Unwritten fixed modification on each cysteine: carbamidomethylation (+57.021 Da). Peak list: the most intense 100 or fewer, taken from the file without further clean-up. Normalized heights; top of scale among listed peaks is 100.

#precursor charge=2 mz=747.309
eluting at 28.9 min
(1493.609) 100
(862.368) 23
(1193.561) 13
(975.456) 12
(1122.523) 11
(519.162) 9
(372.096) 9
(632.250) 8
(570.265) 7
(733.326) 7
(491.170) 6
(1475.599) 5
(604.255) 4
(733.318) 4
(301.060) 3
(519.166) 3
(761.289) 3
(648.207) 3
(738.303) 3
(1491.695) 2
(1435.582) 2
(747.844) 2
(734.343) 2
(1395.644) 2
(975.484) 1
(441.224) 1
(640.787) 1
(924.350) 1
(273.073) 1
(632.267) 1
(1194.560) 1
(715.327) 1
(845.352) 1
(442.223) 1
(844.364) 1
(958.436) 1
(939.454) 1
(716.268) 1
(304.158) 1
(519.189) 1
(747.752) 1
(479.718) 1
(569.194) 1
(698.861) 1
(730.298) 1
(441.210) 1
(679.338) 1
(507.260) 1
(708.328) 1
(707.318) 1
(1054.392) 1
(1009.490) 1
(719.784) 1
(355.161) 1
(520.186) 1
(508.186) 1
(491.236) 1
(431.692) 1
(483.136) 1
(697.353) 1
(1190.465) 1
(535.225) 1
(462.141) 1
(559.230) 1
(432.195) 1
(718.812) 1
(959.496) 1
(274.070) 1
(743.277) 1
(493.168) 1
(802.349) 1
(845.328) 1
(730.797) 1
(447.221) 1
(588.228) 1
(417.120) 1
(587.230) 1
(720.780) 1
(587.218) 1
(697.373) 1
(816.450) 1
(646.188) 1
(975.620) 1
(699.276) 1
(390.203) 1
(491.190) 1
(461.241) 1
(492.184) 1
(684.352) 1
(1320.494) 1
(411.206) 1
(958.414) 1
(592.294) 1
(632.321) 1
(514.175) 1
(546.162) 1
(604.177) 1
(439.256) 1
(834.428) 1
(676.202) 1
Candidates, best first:
#1 GY(+79.97)AFIEYEHER (confidence 0.99)
Mods: phosphorylation on Y2 | Share of listed intensity explained: 81% | Bonds covered: 9 of 10 | Protein: U1 small nuclear ribonucleoprotein 70 kDa (SNRNP70, P08621) | Protein's organism: Homo sapiens | Order not shown by the fragments: E10-R11
Fragment matches:
  304.158 y_2
  441.224 y_3
  570.265 y_4
  733.326 y_5
  862.368 y_6
  431.692 y_6^2
  975.456 y_7
  1122.523 y_8
  1193.561 y_9
  718.812 y_10^2
  301.060 b_2
  372.096 b_3
  519.162 b_4
  632.250 b_5
  761.289 b_6
  924.350 b_7
  1190.465 b_9
  715.327 y_5-H2O
  844.364 y_6-H2O
  845.352 y_6-NH3
  958.436 y_7-NH3
  479.718 y_7-NH3^2
  743.277 b_6-H2O
  491.170 a_4
  604.255 a_5
  738.303 p-H2O^2
  1493.609 p
  390.203 internal-FIE
  461.241 internal-AFIE
  462.141 internal-Y(+79.97)AF
  432.195 y_6^2 13C
  1194.560 y_9 13C

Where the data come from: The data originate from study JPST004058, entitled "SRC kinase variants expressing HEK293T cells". Species of origin: Homo sapiens. Sample conditions: strain: HEK293T; material: cell lysate; extract: TiO2 phosphopeptide enrichment. Digestion: trypsin.